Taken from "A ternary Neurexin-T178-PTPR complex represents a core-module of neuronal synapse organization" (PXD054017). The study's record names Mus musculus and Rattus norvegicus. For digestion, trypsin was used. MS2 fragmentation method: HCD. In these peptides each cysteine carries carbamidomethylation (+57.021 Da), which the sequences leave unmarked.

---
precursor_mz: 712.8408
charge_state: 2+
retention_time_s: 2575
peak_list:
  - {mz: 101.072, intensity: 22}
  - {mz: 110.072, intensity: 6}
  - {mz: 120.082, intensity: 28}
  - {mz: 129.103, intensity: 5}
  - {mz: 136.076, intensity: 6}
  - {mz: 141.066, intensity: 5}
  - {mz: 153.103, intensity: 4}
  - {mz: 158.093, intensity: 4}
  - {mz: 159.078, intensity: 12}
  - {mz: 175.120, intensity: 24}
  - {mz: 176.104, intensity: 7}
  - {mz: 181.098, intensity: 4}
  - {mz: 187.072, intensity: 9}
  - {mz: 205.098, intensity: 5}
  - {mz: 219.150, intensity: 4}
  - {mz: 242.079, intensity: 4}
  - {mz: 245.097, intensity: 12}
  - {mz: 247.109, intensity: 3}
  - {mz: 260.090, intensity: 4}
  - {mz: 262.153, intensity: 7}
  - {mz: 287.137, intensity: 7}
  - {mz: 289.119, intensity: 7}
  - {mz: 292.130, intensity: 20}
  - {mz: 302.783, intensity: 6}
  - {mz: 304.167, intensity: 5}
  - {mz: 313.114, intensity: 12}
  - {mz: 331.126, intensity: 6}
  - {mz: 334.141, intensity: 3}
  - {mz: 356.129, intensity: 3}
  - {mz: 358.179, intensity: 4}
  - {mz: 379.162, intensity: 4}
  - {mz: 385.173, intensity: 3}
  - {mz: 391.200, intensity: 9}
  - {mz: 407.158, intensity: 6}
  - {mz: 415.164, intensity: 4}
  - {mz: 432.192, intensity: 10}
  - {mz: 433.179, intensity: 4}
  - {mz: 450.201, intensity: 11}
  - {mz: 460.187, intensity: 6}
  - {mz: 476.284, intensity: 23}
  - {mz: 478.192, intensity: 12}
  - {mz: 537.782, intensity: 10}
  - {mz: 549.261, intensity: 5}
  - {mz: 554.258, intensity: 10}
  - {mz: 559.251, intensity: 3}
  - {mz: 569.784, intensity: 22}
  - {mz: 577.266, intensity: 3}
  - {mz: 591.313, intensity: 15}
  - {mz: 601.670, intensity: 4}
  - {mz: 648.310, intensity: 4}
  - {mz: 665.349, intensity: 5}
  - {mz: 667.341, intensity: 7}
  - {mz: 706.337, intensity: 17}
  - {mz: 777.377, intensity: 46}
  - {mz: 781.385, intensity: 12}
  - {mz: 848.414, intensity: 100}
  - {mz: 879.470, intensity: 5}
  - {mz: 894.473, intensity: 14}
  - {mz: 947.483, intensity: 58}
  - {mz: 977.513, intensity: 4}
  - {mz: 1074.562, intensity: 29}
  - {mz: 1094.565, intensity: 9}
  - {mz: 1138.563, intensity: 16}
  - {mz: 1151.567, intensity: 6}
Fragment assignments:
- y1, 175.120
- y2, 262.153
- y4, 476.284
- y5, 591.313
- y6, 706.337
- y7, 777.377
- y8, 848.414
- y9, 947.483
- y11, 1151.567
- b2, 187.072
- b4, 331.126
- b5, 478.192
- b6, 577.266
- y1-NH3, 158.093
- b4-H2O, 313.114
- b5-H2O, 460.187
- b6-H2O, 559.251
- a2, 159.078
- a5, 450.201
- int. GF, 205.098
- int. DSG-H2O, 242.079
- int. DSG, 260.090
- int. SGF, 292.130
- int. GFV, 304.167
- int. SGFV, 391.200
- int. DSGF, 407.158
- imm F, 120.082
Best match: ADSGFVAADDTLSR (0.99)
PTMs: none
Chemical formula: C59H93N17O24
Calculated monoisotopic mass: 1423.6579 Da
Mass error: +6.4 ppm
Matched intensity: 61%
Bond coverage: 11 of 13
Source protein: Syntaphilin (Snph, B5DF41)
Position in protein: 241-254
Measured neutral mass: 1423.667 Da
Probably mixed in: TGQPM[+15.9949]INLYTDR, charge 2, m/z 712.85; its peaks: b3 287.137, y4 554.258, y5 667.341, y6 781.385, y7 894.473, y9 1138.563